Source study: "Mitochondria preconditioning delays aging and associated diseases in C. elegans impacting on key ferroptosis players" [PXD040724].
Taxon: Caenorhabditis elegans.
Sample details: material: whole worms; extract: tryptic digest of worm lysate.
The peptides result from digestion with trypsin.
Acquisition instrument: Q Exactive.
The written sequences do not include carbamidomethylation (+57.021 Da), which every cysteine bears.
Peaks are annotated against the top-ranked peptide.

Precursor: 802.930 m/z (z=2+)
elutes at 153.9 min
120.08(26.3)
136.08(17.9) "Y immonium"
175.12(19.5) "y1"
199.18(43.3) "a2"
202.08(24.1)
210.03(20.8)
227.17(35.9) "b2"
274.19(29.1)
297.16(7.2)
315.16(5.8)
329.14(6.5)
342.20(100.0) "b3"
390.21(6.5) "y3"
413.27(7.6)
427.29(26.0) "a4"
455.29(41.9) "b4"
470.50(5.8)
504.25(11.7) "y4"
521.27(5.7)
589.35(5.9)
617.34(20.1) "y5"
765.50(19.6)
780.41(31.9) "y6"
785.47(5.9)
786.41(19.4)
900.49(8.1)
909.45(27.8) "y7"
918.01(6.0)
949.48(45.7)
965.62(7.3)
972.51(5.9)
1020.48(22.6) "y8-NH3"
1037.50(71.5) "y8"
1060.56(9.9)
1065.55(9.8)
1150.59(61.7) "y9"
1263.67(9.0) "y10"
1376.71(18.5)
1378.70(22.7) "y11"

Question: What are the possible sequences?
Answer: LIDIIQEYLNQSR
Estimated probability: 90%

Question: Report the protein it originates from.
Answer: SS18 N-terminal domain-containing protein (CELE_ZK973.9, Q9N4L9), residues 22 to 34.

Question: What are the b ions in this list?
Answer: b2, b3 and b4.

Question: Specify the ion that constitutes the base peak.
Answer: m/z 342.20 represents b3, namely the first 3 residues (LID), charge 1+.

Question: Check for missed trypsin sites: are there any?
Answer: Count: 0.